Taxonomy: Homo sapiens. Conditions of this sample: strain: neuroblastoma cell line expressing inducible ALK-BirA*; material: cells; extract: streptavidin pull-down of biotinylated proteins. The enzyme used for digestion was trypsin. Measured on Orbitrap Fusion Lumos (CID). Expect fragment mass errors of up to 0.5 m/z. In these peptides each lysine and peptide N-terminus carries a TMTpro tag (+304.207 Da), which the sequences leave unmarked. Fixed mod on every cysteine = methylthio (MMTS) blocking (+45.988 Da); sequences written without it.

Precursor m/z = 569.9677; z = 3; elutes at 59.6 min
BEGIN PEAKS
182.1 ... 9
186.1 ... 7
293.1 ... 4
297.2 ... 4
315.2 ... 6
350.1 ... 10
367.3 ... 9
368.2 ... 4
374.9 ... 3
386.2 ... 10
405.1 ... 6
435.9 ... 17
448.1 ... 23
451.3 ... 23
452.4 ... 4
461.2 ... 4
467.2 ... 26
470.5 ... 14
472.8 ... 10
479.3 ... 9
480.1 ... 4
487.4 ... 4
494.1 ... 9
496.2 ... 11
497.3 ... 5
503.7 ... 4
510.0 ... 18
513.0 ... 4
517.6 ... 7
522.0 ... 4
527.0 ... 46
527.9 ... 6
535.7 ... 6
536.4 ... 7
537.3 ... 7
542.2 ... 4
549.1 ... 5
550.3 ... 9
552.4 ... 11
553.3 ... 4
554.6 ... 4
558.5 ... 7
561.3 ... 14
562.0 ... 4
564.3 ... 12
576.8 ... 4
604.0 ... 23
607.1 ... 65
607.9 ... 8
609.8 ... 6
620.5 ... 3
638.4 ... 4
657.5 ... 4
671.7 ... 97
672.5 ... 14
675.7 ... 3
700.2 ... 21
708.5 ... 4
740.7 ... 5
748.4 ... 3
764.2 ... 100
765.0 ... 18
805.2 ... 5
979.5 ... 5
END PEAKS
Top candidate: HETVVSLAAEGQY
Probability correct: 0.99
Modified residues: only the fixed ones
Molecular formula: C69[13C]7H119N17[15N]2O25
Precursor error: +0.7 ppm
Share of listed intensity explained: 55%
Species: Homo sapiens
Measured neutral mass: 1706.881 Da
Residues the ladder does not order: H1-V4, S6-L7
Labelled peaks: {"b12^2": 764.2, "b10^2": 671.7, "b9^2": 607.1, "b7-H2O^2": 527.0, "b11^2": 700.2, "b5^2": 435.9, "b6-H2O^2": 470.5, "p-H2O^3": 564.3, "y4": 496.2, "b4^2": 386.2, "y3-NH3": 350.1, "b6^2 or y4-NH3": 479.3, "y1": 182.1, "y3": 367.3, "y5-NH3": 550.3, "y4+i": 497.3, "y6": 638.4}